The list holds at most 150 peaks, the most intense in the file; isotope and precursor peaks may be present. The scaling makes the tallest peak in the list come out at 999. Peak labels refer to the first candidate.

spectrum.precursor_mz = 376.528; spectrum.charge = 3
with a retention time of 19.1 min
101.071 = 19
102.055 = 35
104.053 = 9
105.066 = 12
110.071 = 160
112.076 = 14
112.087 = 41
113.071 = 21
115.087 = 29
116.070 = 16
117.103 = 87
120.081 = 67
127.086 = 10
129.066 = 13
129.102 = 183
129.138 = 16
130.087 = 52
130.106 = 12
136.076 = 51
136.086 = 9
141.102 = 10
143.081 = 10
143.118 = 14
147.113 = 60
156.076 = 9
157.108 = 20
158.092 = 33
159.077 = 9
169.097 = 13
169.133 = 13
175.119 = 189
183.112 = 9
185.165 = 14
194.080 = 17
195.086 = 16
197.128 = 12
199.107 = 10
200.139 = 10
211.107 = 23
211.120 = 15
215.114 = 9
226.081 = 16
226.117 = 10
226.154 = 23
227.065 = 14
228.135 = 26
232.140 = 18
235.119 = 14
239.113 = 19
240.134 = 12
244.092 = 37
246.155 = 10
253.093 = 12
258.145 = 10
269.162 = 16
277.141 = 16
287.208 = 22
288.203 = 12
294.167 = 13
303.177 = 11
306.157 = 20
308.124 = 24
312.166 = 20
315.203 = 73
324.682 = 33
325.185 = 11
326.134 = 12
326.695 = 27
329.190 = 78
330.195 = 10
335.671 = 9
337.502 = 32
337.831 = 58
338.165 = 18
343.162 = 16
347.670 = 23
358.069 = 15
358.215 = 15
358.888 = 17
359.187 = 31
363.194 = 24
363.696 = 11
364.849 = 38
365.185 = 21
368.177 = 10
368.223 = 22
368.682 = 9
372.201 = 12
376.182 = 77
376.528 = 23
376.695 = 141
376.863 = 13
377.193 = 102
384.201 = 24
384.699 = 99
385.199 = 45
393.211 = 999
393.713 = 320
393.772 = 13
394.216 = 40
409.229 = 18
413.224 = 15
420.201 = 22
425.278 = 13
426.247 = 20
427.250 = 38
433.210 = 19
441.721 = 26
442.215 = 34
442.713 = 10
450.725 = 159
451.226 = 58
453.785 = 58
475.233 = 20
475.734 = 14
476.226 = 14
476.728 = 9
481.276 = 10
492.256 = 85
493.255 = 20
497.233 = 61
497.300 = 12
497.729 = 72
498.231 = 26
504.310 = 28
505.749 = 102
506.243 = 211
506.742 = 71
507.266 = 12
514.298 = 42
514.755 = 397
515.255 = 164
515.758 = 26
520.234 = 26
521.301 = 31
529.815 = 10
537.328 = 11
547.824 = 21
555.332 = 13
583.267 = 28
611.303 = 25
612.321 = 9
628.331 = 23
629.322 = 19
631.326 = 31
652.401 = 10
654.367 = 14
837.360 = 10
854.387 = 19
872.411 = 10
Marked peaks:
| m/z | ion |
|---|---|
| 175.12 | y1+ |
| 232.14 | y2+ |
| 329.19 | y3+ |
| 492.26 | y4+ |
| 324.68 | y5++ |
| 393.21 | y6++ |
| 450.73 | y7++ |
| 514.76 | y8++ |
| 228.14 | b2+ |
| 343.16 | b3+ |
| 157.11 | y1-H2O+ |
| 158.09 | y1-NH3+ |
| 215.11 | y2-NH3+ |
| 312.17 | y3-NH3+ |
| 475.23 | y4-NH3+ |
| 631.33 | y5-NH3+ |
| 384.70 | y6-NH3++ |
| 441.72 | y7-H2O++ |
| 442.22 | y7-NH3++ |
| 505.75 | y8-H2O++ |
| 506.24 | y8-NH3++ |
| 211.11 | b2-NH3+ |
| 326.13 | b3-NH3+ |
| 200.14 | a2+ |
| 376.53 | p+++ |
| 244.09 | int(QD) |
| 253.09 | int(DH) |
| 294.17 | int(HR) |
| 101.07 | Q immonium |
| 110.07 | H immonium |
| 112.09 | R-NH3 immonium |
| 136.08 | Y immonium |
| 325.19 | y5++ iso1 |
| 330.20 | y3+ iso1 |
| 376.86 | p+++ iso1 |
| 385.20 | y6-NH3++ iso1 |
| 393.71 | y6++ iso1 |
| 394.22 | y6++ iso2 |
| 442.71 | y7-NH3++ iso1 |
| 451.23 | y7++ iso1 |
| 493.26 | y4+ iso1 |
| 506.74 | y8-NH3++ iso1 |
| 515.26 | y8++ iso1 |
| 515.76 | y8++ iso2 |
Peptide call: VQDHRYPGR
Confidence in the match: 99%
Next best: none
Calculated monoisotopic mass: 1126.5632 Da
Share of listed intensity explained: 59%
Cleavages seen: 8 of 8
Organism: Mus musculus
Measured neutral mass: 1126.562 Da

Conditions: In terms of species, the sample is from Mus musculus. The protein sample was treated with trypsin for digestion.